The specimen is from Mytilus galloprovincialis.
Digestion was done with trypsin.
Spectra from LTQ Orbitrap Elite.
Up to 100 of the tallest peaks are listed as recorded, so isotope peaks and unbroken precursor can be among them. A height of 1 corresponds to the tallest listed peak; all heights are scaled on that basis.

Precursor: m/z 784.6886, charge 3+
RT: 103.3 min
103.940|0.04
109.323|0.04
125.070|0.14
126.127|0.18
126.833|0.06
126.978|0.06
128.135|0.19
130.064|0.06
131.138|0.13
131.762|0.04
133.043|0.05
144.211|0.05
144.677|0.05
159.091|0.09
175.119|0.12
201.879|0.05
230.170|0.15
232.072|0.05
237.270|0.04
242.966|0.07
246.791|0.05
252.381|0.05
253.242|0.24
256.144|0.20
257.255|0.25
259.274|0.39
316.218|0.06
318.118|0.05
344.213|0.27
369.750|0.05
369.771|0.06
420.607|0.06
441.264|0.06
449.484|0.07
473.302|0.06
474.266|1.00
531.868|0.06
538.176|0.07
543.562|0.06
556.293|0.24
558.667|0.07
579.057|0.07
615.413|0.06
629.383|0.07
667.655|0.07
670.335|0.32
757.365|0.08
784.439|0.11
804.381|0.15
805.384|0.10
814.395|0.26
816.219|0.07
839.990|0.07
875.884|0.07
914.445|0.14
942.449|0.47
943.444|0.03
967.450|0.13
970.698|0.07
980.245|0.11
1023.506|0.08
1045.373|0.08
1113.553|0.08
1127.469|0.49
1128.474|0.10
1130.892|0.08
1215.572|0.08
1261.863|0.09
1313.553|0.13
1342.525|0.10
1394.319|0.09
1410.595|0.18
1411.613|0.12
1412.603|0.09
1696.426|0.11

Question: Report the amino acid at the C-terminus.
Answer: Arginine, symbol R.

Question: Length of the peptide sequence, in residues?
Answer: Length: 18 residues.

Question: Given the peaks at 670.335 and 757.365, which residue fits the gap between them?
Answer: The match is serine (S): gap 87.030, residue mass 87.032.

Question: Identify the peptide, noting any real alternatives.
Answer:
#1 (+229.16)-NPDNSGQPWC(+57.02)YTNDPTTR | firm

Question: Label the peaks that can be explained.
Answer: 126.127 reporter, 128.135 reporter, 131.138 reporter, 133.043 immonium C(cam), 159.091 immonium W, 175.119 y1, 230.170 cleaved tag, 316.218 a1, 344.213 b1, 441.264 b2, 474.266 y4, 556.293 b3, 670.335 b4, 757.365 b5, 804.381 y7, 805.384 y7 isotope, 814.395 b6, 914.445 a7, 942.449 b7, 967.450 y8, 1127.469 y9, 1128.474 y9 isotope, 1313.553 y10, 1410.595 y11

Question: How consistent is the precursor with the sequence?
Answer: The calculated m/z comes out at 784.6886, for an error of 0.0 ppm.

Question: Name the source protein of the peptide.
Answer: Zonadhesin (MGAL_10B036615, A0A8B6D481), residues 2281 to 2298 (other genes whose proteins hold it: 5).

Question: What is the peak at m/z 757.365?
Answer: The peak at m/z 757.365 is assigned to b5, which represents the first 5 residues (NPDNS), charge 1+.